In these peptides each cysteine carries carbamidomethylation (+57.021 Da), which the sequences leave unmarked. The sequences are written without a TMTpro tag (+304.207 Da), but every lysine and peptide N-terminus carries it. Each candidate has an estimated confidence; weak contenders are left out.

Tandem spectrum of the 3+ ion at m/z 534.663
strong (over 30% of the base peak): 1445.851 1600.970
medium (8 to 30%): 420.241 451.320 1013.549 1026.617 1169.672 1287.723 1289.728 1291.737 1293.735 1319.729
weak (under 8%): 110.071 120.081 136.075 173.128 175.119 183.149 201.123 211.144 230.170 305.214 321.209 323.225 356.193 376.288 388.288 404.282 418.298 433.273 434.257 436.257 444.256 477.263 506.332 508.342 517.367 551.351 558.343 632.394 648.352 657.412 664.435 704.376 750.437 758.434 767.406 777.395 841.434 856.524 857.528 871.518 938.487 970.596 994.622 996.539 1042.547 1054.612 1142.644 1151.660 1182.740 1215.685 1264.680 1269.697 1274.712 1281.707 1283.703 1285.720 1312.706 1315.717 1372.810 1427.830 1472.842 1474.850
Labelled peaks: [(451.320, "y(1)+ +K"), (758.434, "y(4)+ +GVE[+21.9819]"), (871.518, "y(5)+ +L"), (970.596, "y(6)+ +V"), (1182.740, "y(8)+ +IV"), (420.241, "b(1)+ +D"), (632.394, "b(3)+ +IV"), (1151.660, "b(8)+"), (305.214, "cleaved tag")]
Match: DIVVLGVEK with a sodium ion in place of a proton (+21.982 Da); the site is not settled
Match confidence: 0.40
Next best: n/a

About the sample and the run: Organism: Mus musculus. The sample: material: chondrocytes; extract: total protein (unenriched); fraction: 07. Proteolytic enzyme: trypsin. Run on Orbitrap Fusion Lumos.